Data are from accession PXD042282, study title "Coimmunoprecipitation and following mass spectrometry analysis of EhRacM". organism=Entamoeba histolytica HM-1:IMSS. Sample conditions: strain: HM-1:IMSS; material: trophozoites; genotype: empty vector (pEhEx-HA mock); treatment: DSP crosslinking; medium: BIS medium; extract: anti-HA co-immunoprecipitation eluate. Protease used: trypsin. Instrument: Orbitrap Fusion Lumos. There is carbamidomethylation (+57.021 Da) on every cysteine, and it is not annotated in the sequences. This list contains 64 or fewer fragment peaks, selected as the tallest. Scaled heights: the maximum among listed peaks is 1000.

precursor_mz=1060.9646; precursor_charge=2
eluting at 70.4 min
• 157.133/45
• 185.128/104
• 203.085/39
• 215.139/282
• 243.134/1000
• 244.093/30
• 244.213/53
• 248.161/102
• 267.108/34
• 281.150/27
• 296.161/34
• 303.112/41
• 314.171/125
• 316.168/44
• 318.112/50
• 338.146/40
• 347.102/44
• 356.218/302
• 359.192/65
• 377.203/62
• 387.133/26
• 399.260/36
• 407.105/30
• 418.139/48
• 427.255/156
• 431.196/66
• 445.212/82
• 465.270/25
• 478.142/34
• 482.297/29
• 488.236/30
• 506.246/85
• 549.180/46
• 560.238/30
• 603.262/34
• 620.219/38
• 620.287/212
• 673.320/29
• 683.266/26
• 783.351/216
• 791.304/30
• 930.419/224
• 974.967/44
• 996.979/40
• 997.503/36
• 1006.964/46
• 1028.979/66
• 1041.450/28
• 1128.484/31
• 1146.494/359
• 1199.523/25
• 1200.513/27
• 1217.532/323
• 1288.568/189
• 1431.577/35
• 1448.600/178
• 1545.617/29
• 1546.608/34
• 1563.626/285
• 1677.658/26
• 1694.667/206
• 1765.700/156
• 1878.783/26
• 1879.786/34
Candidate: IEIAMDCAASEFYNEETK
Match probability: 99%
Modified residues: only the fixed ones | Chemical formula: C90H137N21O34S2 | Mass error: +3.2 ppm | Matched intensity: 89% | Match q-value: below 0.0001 | Observed mass: 2119.915 Da
Fragment annotation: int IA-CO 157.133 | int IA 185.128 | int AM 203.085 | a2 215.139 | b2 243.134 | int NE 244.093 | y2 248.161 | int EIA-H2O 296.161 | int CAA 303.112 | int EIA 314.171 | int IAM 316.168 | int AMD 318.112 | int DCA 347.102 | b3 356.218 | y3-H2O 359.192 | y3 377.203 | a4 399.260 | int MDC 407.105 | int DCAA 418.139 | b4 427.255 | int IAMD 431.196 | int EIAM 445.212 | int AMDC 478.142 | y4-H2O 488.236 | y4 506.246 | y5-NH3 603.262 | y5 620.287 | b6 673.320 | y6 783.351 | y7 930.419 | y8-H2O 1041.450 | y9-H2O 1128.484 | y9 1146.494 | y10-H2O 1199.523 | y10-NH3 1200.513 | y10 1217.532 | y11 1288.568 | y12-NH3 1431.577 | y12 1448.600 | y13-H2O 1545.617 | y13-NH3 1546.608 | y13 1563.626 | y14 1694.667 | y15 1765.700 | y16 1878.783 | y16 M+1 1879.786